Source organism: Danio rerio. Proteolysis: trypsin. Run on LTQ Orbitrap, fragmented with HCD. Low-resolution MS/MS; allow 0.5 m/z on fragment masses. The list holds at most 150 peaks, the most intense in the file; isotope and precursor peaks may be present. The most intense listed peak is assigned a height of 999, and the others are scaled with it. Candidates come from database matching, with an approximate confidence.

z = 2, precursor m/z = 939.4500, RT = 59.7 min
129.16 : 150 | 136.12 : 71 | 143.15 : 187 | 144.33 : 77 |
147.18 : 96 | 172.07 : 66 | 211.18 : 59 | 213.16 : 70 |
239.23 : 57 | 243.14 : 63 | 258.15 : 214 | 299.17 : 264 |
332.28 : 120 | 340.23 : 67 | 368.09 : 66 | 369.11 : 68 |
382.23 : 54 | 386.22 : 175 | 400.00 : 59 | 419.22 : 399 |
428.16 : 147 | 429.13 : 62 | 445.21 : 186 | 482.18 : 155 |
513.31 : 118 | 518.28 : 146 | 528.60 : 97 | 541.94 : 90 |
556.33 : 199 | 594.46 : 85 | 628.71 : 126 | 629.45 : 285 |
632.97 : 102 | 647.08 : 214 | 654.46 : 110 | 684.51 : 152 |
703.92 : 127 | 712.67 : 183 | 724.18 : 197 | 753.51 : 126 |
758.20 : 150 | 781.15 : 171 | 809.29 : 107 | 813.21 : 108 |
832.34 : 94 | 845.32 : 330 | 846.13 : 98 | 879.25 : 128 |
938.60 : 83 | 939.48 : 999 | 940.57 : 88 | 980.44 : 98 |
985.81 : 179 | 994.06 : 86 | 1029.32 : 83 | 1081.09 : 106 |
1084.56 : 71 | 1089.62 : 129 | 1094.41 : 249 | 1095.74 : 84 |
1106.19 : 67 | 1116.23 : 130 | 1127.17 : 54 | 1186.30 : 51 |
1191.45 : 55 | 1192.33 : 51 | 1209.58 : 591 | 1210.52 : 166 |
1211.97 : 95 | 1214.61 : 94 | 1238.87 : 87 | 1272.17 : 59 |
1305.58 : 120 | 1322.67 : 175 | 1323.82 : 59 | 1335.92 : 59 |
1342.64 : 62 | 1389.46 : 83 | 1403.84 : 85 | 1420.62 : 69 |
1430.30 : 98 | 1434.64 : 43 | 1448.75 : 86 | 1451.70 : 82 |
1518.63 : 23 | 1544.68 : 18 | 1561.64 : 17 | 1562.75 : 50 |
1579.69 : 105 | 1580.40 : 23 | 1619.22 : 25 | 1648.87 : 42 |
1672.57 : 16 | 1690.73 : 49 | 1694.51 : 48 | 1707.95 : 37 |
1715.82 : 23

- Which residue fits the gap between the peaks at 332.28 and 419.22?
  The observed gap, 86.94, agrees with the residue mass of serine (S), 87.03.

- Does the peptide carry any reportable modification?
  No, there is none to report.

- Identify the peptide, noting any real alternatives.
  AVQEQIDNMTTEVSANK, 99%

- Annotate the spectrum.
  - 129.16: y(1)-H2O
- 143.15: a(2)
- 147.18: y(1)
- 243.14: y(2)-H2O
- 299.17: b(3)
- 332.28: y(3)
- 419.22: y(4)
- 428.16: b(4)
- 518.28: y(5)
- 556.33: b(5)
- 647.08: y(6)
- 832.34: y(8)-NH3
- 980.44: y(9)
- 1029.32: b(9)
- 1094.41: y(10)
- 1191.45: y(11)-H2O
- 1192.33: y(11)-H2O isotope
- 1209.58: y(11)
- 1210.52: y(11) isotope
- 1214.61: b(11)-NH3
- 1305.58: y(12)-NH3
- 1322.67: y(12)
- 1323.82: y(12) isotope
- 1342.64: b(12)-H2O
- 1518.63: a(14)
- 1561.64: y(14)-H2O
- 1562.75: y(14)-NH3
- 1579.69: y(14)
- 1690.73: y(15)-NH3
- 1707.95: y(15)

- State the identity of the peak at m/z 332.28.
  Assignment for m/z 332.28: y(3), i.e. the last 3 residues (ANK), charge 1+.